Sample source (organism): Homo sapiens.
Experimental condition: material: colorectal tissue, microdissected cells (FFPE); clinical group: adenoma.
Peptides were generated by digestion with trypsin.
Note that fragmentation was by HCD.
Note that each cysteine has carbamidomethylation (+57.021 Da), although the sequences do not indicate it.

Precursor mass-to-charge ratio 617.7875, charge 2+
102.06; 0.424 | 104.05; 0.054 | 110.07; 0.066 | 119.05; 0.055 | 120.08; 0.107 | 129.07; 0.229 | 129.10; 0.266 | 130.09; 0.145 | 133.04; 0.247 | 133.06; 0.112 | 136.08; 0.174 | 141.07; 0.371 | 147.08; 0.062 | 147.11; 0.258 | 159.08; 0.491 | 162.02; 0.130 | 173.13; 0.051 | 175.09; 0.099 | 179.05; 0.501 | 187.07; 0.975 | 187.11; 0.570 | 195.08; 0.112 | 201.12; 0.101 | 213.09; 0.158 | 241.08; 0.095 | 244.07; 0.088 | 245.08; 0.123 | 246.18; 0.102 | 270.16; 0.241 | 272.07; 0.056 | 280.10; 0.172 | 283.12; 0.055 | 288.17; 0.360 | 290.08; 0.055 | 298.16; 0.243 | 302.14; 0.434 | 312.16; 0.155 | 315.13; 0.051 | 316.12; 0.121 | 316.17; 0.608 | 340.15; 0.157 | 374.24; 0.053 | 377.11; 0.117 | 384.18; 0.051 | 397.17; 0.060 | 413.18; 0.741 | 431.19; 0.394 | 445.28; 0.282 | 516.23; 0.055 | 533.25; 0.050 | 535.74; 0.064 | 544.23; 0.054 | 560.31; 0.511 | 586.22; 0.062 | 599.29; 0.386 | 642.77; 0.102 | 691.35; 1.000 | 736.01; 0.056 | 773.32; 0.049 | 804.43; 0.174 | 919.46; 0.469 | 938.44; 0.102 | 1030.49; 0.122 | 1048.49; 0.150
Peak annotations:
Imm-E 102.06
Imm-M 104.05
y1-H2O 129.10
y1-NH3 130.09
y1 147.11
a2 159.08
b2 187.07
y2 246.18
DAQ internal 315.13
b3 316.12
y3 374.24
LMDA internal 431.19
y4 445.28
a5 516.23
b5 544.23
y5 560.31
y6 691.35
y7 804.43
y8 919.46
y9-H2O 1030.49
Peptide: GEEN[Deamidated]LMDAQVK (confidence 99%)
Modified residues: deamidation on N4; Formula: C50H83N13O21S; Calculated monoisotopic mass: 1233.5547 Da; Mass error: +4.6 ppm; Matched intensity: 43%; Bonds covered: 9 of 10; From protein: T-complex protein 1 subunit theta (CCT8, P50990); Location: 271-281; Order not fixed by the main ion series: G1-E2